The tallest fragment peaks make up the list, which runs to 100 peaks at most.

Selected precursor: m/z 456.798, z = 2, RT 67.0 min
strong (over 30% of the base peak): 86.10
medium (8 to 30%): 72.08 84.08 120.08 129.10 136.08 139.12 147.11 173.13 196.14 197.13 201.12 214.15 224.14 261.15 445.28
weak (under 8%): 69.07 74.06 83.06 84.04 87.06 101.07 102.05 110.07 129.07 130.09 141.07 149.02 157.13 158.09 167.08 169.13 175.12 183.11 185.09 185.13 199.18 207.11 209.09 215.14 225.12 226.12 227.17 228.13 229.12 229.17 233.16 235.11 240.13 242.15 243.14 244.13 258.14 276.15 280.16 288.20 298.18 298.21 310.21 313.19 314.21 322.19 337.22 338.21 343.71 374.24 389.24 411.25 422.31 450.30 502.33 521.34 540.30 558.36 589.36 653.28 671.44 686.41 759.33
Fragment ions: 147.11 y1 +K, 261.15 y2 +N, 374.24 y3 +I, 445.28 y4 +A, 558.36 y5 +I, 671.44 y6 +I, 242.15 b2 +QL, 129.10 y1-H2O, 130.09 y1-NH3, 244.13 y2-NH3, 224.14 b2-H2O, 225.12 b2-NH3, 337.22 b3-H2O, 338.21 b3-NH3, 450.30 b4-H2O, 521.34 b5-H2O, 101.07 a1, 214.15 a2, 157.13 internal IA-CO, 185.13 internal IA, 199.18 internal LI-CO, 227.17 internal LI, 228.13 internal IN, 298.21 internal IIA, 84.04 immonium Q-NH3, 84.08 immonium K-NH3, 86.10 immonium L/I, 87.06 immonium N
Possible sequences:
- QLIIAINK (0.99)
PTMs: none; Explained intensity: 56%
Likely interfering peptide: LDPSILEK (2+), giving 229.12 b2, 276.15 y2, 389.24 y3, 502.33 y4, 589.36 y5, 686.41 y6

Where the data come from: Sample origin: Schistosoma mansoni. Sample details: material: male posterior third (back end); time: adult, 45 days after mouse infection; sex: male. Peptides were generated by digestion with trypsin.